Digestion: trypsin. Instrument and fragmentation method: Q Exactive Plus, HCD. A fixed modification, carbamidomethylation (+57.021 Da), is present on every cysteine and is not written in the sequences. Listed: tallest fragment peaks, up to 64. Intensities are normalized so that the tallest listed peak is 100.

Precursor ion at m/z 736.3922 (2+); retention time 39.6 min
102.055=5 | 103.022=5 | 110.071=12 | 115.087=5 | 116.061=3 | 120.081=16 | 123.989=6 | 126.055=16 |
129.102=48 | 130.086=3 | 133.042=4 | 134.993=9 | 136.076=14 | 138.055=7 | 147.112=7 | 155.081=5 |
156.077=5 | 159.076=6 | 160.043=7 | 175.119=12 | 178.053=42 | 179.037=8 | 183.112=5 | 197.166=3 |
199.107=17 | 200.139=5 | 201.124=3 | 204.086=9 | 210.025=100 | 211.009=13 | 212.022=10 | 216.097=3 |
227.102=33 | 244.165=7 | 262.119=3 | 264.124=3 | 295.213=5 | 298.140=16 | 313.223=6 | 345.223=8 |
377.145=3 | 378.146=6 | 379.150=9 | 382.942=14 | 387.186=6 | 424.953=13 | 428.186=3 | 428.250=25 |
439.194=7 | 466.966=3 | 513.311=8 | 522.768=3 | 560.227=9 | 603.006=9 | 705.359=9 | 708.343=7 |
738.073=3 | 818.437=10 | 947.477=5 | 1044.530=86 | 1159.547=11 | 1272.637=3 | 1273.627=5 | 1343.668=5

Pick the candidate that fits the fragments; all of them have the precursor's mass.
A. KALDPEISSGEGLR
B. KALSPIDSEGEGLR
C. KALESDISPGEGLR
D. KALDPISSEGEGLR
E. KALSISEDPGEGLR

Select A (KALDPEISSGEGLR). Looking at matched b and y ions, we get 13 for A, 7 for B, 7 for C, 11 for D and 7 for E.

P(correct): 99%
Assigned peaks:
* 102.055 = imm E
* 175.119 = y1
* 183.112 = b2-NH3
* 200.139 = b2
* 295.213 = b3-H2O
* 313.223 = b3
* 345.223 = y3
* 428.250 = b4
* 522.768 = y10(2+)
* 705.359 = y7
* 818.437 = y8
* 947.477 = y9
* 1044.530 = y10
* 1159.547 = y11
* 1272.637 = y12
* 1343.668 = y13